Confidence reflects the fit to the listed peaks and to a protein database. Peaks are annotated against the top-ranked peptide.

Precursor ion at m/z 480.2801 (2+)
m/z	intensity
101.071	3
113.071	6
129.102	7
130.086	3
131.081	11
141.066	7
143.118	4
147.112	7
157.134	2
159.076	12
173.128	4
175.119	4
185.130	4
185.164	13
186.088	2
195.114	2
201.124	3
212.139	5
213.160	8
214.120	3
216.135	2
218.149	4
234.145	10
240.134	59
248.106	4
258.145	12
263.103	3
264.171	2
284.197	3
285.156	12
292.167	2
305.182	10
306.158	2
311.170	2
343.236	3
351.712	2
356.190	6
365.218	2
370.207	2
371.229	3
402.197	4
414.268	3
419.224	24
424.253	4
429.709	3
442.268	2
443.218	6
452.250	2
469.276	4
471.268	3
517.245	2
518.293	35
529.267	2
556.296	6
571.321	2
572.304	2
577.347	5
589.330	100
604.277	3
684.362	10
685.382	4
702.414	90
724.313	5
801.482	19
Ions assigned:
* 147.112 = y_1
* 234.145 = y_2
* 305.182 = y_3
* 419.224 = y_4
* 518.293 = y_5
* 589.330 = y_6
* 702.414 = y_7
* 351.712 = y_7(2+)
* 801.482 = y_8
* 159.076 = b_2
* 258.145 = b_3
* 371.229 = b_4
* 442.268 = b_5
* 129.102 = y_1-H2O
* 130.086 = y_1-NH3
* 216.135 = y_2-H2O
* 402.197 = y_4-NH3
* 571.321 = y_6-H2O
* 572.304 = y_6-NH3
* 685.382 = y_7-NH3
* 141.066 = b_2-H2O
* 240.134 = b_3-H2O
* 424.253 = b_5-H2O
* 131.081 = a_2
* 343.236 = a_4
* 414.268 = a_5
* 157.134 = internal LA-CO
* 173.128 = internal TV-CO
* 185.130 = internal LA
* 185.164 = internal VL-CO
* 186.088 = internal NA
* 201.124 = internal TV
* 213.160 = internal VL
* 214.120 = internal VN
* 284.197 = internal VLA
* 285.156 = internal AVN
* 356.190 = internal AVNA
Peptide candidates: {"GTVLAVNASK": "firm, 99%"}
Mods: none
Monoisotopic mass: 958.5447 Da
Precursor mass error: +0.9 ppm
Bonds covered: 8 of 9
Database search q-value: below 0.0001
Taxon: Akkermansia muciniphila
Observed mass: 958.546 Da

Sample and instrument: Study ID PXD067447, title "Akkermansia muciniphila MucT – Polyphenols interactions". The sample comes from Akkermansia muciniphila ATCC BAA-835. The sample: strain: MucT (ATCC BAA-835); material: cells; medium: basal medium; treatment: vehicle control; time: 21 h. The digestion used trypsin. How were the spectra acquired? On Orbitrap Exploris 480, using HCD.